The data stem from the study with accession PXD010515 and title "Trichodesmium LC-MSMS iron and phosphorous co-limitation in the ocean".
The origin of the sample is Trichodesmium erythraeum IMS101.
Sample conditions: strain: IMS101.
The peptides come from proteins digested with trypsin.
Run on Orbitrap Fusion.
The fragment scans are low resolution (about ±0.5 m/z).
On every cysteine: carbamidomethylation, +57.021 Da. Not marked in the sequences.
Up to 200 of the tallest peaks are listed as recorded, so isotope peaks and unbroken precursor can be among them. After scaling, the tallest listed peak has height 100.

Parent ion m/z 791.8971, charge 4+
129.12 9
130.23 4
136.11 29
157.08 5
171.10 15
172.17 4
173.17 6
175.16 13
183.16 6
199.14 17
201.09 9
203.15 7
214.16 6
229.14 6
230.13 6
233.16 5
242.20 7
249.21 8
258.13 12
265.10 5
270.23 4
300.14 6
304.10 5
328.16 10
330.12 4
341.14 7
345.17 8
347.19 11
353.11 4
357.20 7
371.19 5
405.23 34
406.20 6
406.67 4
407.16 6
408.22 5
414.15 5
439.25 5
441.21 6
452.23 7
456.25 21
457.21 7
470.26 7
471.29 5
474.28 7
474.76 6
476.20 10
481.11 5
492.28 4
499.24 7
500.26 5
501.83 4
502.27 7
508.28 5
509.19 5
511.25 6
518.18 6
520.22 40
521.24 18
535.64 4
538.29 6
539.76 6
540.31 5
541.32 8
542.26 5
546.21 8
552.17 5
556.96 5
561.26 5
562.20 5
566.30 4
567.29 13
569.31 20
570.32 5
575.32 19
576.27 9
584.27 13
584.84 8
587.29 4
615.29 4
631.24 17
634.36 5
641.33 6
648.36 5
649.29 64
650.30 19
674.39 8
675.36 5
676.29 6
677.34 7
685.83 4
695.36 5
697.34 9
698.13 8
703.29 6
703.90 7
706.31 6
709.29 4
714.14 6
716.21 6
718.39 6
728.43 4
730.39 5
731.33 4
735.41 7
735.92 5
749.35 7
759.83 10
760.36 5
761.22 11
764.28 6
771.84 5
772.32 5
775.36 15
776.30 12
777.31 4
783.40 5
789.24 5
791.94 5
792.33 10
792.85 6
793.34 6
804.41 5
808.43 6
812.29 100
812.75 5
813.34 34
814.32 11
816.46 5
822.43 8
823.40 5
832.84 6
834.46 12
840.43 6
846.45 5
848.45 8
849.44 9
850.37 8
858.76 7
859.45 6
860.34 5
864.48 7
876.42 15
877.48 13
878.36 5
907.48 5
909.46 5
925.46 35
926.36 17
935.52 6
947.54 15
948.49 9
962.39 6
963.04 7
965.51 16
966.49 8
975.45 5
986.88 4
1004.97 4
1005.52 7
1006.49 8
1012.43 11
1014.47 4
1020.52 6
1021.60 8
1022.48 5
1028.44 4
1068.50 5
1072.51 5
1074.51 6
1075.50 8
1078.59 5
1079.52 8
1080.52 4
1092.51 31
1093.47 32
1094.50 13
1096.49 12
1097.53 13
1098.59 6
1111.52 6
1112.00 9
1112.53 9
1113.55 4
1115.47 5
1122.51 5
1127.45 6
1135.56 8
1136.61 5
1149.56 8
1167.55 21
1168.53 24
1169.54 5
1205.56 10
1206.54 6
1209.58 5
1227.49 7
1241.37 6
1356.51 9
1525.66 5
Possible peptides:
#1 VVEQLKPLLDKGDM[+15.9949]IIDGGN[+0.9840]SLYEDTER: good, 95%
Modified residues: oxidation on M14 and deamidation on N20; Theoretical neutral mass: 3163.5595 Da; Protein match: 6-phosphogluconate dehydrogenase, decarboxylating (Tery_1834, Q114I4); Organism: Trichodesmium erythraeum; Neutral mass: 3163.559 Da; Stretches of unproven order: P7-I15, D17-G19
What each peak is:
- 812.29: y6+
- 649.29: y5+
- 520.22: y4+
- 925.46: y7+
- 405.23: y3+
- 136.11: Imm-Y
- 456.25: b4+
- 569.31: b5+
- 650.30: y5+ isotope
- 521.24: y4+ isotope
- 199.14: b2+
- 926.36: y7+ isotope
- 631.24: y5-H2O+
- 171.10: a2+
- 175.16: y1+
- 1012.43: y8+
- 328.16: b3+
- 697.34: b6+
- 1356.51: y12+
- 848.45: b15++
- 541.32: a5+
- 457.21: b4+ isotope
- 1127.45: y9+
- 406.20: y3+ isotope
- 570.32: b5+ isotope
- 439.25: b4-NH3+
- 304.10: y2+